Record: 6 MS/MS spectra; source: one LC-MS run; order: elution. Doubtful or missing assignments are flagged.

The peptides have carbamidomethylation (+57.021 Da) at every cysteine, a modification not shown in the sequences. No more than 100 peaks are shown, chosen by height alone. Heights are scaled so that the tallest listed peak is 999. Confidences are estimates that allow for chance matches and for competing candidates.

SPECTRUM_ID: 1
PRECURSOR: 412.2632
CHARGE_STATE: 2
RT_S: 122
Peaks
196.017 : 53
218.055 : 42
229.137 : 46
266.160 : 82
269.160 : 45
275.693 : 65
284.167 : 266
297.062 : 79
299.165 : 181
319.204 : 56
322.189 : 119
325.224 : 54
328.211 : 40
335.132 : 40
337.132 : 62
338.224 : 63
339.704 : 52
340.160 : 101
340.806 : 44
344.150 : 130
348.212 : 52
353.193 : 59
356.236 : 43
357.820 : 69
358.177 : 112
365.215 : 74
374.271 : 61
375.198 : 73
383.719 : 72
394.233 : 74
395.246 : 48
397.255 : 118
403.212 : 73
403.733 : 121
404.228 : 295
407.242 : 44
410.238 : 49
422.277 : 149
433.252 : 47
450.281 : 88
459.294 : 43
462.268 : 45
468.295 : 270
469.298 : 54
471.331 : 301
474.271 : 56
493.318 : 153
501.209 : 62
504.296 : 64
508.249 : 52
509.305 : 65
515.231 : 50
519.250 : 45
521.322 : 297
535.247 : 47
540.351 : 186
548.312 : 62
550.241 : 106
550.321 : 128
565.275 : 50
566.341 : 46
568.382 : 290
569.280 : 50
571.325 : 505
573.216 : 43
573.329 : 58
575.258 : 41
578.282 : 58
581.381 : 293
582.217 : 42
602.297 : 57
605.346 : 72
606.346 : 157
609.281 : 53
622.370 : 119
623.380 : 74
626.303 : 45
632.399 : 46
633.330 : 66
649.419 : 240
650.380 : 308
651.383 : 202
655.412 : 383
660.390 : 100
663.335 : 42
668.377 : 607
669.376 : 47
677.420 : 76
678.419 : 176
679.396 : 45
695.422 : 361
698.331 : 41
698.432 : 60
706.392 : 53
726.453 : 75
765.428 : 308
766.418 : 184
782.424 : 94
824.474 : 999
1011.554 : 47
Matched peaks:
y2 +HK	284.17
y3 +I	397.26
y4 +A	468.30
y5 +I	581.38
y6 +N	695.42
y6++	348.21
b3 +KNI	356.24
b5 +AI	540.35
b6 +H	677.42
y2-H2O	266.16
y4-H2O	450.28
y6-NH3++	339.70
b3-H2O	338.22
b4-NH3	410.24
b6-NH3	660.39
a6	649.42
y4 isotope	469.30
Best match: KNIAIHK [fairly confident, 90%]
Modified residues: none | Elemental formula: C37H66N12O9 | Share of listed intensity explained: 20%

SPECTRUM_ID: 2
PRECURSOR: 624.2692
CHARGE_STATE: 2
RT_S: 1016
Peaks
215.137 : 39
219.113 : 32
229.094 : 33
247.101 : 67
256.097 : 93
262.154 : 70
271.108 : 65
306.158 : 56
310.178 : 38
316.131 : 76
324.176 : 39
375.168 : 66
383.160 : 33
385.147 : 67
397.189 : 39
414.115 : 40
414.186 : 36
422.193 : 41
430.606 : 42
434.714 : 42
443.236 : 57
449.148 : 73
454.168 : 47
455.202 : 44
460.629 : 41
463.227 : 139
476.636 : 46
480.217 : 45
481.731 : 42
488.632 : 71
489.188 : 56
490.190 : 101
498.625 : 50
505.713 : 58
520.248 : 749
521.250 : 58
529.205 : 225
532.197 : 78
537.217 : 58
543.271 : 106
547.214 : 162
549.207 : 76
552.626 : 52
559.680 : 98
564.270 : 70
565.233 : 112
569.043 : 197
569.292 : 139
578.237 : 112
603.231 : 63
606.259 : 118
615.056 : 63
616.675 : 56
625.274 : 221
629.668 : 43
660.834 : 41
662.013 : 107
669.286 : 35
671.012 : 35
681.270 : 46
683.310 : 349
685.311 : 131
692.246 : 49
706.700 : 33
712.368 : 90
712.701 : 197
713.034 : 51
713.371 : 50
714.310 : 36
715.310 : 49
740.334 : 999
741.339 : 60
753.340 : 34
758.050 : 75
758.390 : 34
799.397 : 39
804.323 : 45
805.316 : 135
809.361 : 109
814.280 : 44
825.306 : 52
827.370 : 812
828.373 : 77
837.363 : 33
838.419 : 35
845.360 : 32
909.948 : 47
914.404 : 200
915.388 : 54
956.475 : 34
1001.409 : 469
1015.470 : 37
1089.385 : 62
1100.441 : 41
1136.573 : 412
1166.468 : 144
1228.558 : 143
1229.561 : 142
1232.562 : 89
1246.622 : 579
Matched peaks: none
Best match: unknown

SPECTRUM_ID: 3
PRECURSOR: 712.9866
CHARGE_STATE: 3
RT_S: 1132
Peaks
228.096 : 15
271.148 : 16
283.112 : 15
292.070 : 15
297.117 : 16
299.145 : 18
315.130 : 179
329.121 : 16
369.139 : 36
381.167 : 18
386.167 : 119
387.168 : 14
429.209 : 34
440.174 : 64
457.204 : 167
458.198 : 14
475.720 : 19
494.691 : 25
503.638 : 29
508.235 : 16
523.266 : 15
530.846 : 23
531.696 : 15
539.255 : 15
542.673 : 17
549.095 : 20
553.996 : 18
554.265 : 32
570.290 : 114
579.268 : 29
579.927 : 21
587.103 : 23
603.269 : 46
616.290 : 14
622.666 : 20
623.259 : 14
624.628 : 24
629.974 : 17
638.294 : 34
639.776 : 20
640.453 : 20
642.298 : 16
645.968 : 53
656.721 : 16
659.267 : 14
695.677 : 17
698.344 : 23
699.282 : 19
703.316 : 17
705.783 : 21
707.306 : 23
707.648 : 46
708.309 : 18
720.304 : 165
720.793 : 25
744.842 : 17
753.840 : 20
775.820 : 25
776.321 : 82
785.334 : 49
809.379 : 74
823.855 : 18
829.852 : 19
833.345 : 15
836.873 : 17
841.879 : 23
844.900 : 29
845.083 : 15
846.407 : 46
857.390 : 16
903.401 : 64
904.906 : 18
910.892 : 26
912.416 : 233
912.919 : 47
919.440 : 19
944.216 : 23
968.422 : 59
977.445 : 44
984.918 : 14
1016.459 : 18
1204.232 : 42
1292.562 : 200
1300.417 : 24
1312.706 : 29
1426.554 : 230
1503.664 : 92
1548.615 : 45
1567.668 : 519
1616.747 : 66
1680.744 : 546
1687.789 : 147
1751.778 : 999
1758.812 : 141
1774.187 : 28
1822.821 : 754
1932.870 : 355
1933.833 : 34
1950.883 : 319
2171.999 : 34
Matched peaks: none
Best match: unknown

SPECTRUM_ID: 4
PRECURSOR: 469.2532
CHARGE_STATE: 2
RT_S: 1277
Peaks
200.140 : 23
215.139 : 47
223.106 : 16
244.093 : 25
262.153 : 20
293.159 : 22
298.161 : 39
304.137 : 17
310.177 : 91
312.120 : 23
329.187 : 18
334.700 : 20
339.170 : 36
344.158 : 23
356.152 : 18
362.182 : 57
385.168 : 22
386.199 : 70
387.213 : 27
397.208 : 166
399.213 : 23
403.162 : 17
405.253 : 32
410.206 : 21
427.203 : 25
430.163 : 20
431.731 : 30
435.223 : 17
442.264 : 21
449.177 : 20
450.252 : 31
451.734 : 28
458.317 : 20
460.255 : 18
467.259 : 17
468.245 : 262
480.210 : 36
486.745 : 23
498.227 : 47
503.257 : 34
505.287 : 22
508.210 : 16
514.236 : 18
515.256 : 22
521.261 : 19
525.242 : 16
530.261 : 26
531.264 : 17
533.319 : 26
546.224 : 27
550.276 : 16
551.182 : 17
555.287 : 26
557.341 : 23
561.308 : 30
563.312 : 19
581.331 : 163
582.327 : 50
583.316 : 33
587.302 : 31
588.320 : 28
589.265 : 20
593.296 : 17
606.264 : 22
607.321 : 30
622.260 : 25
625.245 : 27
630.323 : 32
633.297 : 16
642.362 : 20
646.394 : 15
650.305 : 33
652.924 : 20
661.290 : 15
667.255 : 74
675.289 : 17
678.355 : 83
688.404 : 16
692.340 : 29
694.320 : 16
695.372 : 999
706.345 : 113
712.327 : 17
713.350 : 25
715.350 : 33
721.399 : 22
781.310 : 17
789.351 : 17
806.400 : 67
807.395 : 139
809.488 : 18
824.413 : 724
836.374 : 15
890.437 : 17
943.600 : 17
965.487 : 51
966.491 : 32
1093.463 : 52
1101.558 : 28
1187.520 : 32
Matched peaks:
y2 +YK	310.18
y3 +S	397.21
y5 +IA	581.33
y6 +N	695.37
y7 +E	824.41
y5-H2O	563.31
y7-H2O	806.40
y7-NH3	807.40
b3-H2O	339.17
a2	215.14
internal EN	244.09
internal IASY	435.22
Best match: LENIASYK [fairly confident, 90%]
Modified residues: none | Elemental formula: C42H68N10O14 | Share of listed intensity explained: 49%

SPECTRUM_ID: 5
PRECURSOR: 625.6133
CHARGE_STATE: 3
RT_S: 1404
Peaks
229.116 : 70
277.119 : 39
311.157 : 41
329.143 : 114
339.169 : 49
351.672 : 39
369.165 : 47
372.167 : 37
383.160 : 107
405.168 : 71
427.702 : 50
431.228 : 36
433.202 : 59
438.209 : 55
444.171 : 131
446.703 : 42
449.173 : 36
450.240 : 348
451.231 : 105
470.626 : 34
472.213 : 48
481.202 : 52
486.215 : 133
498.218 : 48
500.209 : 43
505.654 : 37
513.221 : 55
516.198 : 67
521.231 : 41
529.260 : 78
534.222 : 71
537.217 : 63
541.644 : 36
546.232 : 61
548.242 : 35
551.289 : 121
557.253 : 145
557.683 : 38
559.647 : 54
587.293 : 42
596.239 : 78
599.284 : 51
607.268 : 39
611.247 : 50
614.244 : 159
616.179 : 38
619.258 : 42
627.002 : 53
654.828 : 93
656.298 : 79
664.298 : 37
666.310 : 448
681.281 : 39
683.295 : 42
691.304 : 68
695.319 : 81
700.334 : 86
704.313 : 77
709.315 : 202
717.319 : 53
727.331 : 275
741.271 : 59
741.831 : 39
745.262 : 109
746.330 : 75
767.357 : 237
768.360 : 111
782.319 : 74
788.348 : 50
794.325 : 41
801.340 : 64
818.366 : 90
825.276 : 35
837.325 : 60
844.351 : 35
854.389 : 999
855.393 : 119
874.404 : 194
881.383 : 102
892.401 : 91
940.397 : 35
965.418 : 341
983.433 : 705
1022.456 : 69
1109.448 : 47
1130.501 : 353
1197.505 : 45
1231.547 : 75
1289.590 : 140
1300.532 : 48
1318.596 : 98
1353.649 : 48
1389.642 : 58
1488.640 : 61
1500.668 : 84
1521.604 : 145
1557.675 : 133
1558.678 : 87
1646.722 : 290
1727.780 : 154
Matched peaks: none
Best match: no peptide assigned

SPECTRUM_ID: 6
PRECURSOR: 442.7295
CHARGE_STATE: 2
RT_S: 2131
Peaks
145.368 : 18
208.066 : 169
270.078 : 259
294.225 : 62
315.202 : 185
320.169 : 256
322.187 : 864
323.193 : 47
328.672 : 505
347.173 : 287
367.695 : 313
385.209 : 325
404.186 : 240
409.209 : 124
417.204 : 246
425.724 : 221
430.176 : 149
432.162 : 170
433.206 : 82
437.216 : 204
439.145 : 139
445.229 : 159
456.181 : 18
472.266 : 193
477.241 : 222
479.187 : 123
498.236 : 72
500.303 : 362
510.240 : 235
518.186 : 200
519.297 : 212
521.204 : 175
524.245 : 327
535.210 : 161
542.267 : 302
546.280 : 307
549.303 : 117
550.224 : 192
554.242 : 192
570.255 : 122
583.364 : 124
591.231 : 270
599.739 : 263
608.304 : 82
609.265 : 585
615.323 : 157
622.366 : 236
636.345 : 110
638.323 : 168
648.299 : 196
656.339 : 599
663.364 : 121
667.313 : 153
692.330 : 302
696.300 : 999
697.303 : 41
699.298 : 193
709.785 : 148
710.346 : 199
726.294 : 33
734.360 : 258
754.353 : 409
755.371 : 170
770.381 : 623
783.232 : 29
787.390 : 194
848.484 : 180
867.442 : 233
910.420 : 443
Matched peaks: none
Best match: no peptide assigned

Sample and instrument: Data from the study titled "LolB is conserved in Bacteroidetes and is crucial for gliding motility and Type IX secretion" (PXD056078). The sample was obtained from Flavobacterium johnsoniae. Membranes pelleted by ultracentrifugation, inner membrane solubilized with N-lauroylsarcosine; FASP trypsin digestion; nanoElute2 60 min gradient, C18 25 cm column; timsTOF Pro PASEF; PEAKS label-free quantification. Proteolytic enzyme: trypsin. Acquired on timsTOF Pro.